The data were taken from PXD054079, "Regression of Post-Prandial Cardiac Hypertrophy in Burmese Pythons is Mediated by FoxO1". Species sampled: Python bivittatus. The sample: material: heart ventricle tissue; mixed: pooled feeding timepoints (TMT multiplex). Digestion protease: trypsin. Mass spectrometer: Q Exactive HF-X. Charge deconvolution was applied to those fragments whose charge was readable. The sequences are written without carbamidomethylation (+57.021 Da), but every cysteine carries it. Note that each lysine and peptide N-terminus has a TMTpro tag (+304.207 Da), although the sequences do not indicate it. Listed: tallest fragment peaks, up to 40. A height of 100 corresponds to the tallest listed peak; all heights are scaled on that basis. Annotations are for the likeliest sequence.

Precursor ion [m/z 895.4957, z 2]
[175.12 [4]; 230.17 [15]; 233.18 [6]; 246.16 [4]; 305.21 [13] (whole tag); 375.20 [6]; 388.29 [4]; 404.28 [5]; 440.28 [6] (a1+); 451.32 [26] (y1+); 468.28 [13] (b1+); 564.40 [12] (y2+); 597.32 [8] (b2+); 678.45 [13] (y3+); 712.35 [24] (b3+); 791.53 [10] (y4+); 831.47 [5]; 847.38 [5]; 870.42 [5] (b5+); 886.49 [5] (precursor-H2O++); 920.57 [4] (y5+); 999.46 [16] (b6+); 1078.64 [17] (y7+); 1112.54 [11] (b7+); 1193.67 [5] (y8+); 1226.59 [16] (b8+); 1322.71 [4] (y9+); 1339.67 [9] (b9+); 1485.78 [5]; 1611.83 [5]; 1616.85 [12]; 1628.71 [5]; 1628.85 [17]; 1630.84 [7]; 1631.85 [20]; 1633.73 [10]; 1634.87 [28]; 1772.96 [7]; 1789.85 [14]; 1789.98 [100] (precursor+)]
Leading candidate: YEDGTELNLK
P(correct): 99%
Mods: only the fixed ones; Theoretical neutral mass: 1788.9755 Da; Precursor mass error: +0.8 ppm; Cleavages seen: 8 of 9; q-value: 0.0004; From protein: Delta(14)-sterol reductase LBR (LBR, A0A9F2WCL2); Taxon: Python bivittatus; Measured neutral mass: 1788.977 Da; Order not shown by the fragments: G4-T5